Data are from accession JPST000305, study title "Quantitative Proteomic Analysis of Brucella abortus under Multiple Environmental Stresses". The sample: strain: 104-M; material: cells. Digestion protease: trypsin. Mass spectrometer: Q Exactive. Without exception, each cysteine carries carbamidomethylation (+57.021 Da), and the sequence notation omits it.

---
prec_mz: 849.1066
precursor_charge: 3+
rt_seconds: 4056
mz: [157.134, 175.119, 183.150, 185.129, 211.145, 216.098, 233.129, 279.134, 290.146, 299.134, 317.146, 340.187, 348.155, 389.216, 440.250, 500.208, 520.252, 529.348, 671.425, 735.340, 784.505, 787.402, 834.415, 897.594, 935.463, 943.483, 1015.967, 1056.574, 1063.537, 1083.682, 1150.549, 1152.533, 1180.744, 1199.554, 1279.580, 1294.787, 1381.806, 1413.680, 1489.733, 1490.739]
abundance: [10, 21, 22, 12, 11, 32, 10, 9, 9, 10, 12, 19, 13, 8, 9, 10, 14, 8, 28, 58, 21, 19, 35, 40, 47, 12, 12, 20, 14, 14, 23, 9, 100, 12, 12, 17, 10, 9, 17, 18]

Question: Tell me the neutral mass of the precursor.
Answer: Using (m/z − 1.00728) × 3, the mass is 2544.298 Da.

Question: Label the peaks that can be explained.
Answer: 175.119: y_1, 290.146: y_2, 299.134: internal-SQT-H2O, 317.146: internal-SQT, 340.187: internal-PIE, 348.155: internal-PYS, 389.216: y_3, 440.250: internal-PATGL, 520.252: y_4, 735.340: y_6, 834.415: y_7, 935.463: y_8, 943.483: b_10, 1056.574: b_11, 1063.537: y_9, 1150.549: y_10, 1279.580: y_11, 1489.733: y_13, 1490.739: y_13 M+1

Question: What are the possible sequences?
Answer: VGIPYSPATGLPIESQTVSQMVDR [99%]

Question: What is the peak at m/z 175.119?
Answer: That peak, m/z 175.119, is y_1: the last residue (R), charge 1+.

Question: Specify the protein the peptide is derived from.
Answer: UvrABC system protein A (uvrA, P0C0Z2), residues 118 to 141.

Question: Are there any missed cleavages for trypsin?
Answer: Missed sites: 0.